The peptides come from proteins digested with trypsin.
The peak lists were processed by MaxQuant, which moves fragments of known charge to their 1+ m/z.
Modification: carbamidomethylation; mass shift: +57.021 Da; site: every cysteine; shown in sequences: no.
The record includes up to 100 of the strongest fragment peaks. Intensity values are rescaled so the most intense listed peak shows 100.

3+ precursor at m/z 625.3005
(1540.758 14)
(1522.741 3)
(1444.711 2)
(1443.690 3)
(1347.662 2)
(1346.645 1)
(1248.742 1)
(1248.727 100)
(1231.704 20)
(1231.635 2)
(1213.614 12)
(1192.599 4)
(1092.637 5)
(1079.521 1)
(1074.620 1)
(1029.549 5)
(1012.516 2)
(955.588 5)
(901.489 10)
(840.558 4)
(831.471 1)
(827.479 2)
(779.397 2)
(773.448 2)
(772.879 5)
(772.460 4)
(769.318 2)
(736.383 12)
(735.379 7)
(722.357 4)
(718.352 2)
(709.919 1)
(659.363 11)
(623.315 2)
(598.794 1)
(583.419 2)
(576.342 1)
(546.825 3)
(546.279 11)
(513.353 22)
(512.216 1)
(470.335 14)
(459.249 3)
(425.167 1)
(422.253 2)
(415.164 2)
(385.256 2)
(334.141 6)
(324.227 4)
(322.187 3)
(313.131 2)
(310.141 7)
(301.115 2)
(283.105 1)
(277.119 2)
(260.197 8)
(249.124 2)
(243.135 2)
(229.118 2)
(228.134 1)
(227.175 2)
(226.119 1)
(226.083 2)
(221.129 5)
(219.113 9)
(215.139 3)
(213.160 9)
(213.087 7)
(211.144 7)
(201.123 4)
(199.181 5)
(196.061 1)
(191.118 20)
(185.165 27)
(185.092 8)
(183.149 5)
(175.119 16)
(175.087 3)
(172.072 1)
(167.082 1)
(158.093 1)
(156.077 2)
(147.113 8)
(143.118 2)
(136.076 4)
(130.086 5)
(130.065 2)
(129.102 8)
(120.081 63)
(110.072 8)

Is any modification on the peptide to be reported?
Yes - oxidation on W7.

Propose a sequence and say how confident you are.
FADPPDW[Oxidation]QEILSHFR, probability 90%

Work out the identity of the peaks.
110.07 is imm. H, 120.08 is imm. F, 158.09 is y_1-NH3, 175.12 is y_1, 191.12 is a_2, 219.11 is b_2, 310.14 is internal-DPP, 322.19 is y_2, 334.14 is b_3, 415.16 is internal-PDW[Oxidation], 425.17 is internal-DPPD, 459.25 is y_3, 512.22 is internal-PPDW[Oxidation], 546.28 is y_4, 659.36 is y_5, 722.36 is y_11++, 769.32 is internal-PPDW[Oxidation]QE, 901.49 is y_7, 1012.52 is y_8-NH3, 1029.55 is y_8, 1213.61 is y_9-H2O, 1231.64 is y_9, 1346.65 is y_10, 1443.69 is y_11, 1522.74 is y_12-H2O, 1540.76 is y_12

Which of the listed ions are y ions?
y1, y2, y3, y4, y5, y7, y8, y9, y10, y11 and y12.

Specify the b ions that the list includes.
b2 and b3.